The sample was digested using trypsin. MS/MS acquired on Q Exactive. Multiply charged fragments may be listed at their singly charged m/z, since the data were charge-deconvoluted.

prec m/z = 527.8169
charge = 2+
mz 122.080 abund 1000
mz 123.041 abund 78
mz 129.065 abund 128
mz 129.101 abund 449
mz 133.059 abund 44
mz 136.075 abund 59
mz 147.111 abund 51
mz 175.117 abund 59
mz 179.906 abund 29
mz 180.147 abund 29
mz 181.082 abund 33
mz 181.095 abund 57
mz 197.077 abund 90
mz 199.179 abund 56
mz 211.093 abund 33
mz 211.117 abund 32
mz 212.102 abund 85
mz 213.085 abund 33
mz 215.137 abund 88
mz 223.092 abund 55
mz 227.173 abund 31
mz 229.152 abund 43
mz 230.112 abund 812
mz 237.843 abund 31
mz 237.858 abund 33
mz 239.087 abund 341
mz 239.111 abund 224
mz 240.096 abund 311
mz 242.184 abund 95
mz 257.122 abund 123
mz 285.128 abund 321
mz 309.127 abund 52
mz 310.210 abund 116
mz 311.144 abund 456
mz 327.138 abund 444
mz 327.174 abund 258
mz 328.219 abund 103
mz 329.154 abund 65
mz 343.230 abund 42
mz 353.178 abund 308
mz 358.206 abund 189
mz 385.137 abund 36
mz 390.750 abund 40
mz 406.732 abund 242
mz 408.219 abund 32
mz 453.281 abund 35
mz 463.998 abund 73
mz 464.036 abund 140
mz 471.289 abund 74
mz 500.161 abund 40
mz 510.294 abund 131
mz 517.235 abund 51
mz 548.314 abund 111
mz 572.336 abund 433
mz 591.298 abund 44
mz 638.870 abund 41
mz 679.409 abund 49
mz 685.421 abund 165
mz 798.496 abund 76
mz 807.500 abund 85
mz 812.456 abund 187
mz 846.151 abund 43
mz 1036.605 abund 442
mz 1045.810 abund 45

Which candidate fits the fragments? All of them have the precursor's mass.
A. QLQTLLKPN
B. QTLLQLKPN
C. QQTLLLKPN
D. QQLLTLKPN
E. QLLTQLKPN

Answer: D
In terms of matched b and y ions, the counts are 5 for A, 4 for B, 6 for C, 8 for D and 4 for E.

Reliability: confident, 99%
Assigned peaks:
  230.112 y2
  572.336 y5
  240.096 b2-NH3
  353.178 b3-NH3
  239.111 b2-H2O
  358.206 y3
  685.421 y6
  257.122 b2
  310.210 internal LLT-H2O
  328.219 internal LLT
  212.102 y2-H2O
  807.500 b7-H2O
  798.496 y7
  471.289 y4
  679.409 b6-H2O
  133.059 y1
  343.230 internal TLK
  390.750 y7-H2O^2
  453.281 y4-H2O
  213.085 y2-NH3